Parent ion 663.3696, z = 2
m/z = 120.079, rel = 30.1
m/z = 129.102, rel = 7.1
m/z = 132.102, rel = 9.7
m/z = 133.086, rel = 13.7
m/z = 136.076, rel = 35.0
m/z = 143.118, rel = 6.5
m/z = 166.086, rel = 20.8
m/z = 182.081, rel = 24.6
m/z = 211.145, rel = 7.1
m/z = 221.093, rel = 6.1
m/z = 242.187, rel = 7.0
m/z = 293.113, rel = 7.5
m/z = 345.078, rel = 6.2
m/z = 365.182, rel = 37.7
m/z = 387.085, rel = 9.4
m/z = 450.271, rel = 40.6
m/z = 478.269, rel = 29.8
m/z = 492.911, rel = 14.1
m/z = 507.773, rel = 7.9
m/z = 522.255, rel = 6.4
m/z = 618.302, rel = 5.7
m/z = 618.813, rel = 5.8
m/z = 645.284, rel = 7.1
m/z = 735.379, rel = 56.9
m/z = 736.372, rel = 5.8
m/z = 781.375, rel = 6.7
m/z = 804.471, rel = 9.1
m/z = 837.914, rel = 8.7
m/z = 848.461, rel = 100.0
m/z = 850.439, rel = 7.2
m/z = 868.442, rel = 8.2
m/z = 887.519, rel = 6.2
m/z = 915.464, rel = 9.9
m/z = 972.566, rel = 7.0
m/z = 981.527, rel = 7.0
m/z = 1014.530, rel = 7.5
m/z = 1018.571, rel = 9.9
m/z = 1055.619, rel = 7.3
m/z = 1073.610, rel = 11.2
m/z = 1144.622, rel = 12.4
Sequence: [-17.0265]-QPVGILGRPATAY
Certainty: 0.99
Formula: C61H96N16O17 | Theoretical neutral mass: 1324.7139 Da | Mass error: +8.1 ppm | Intensity explained: 59% | Bonds covered: 8 of 12 | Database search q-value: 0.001 | Precursor neutral mass: 1324.725 Da
What each peak is: y8 848.46, y7 735.38, a5 450.27, b4 365.18, imm Y 136.08, b5 478.27, y1 182.08, b11 1073.61, y10 1018.57, b8 804.47, b10 972.57, y5 522.26

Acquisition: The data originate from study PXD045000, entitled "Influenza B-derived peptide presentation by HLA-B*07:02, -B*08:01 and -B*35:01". The specimen is from Homo sapiens. Experimental condition: strain: C1R.B*35:01; material: B-lymphoblastoid cells; genotype: transfected with HLA-B*35:01; treatment: uninfected; extract: HLA class I peptides immunopurified with W6/32 antibody; fraction: pool 3. The analysis was done without digesting the sample with a protease. Run on Q Exactive.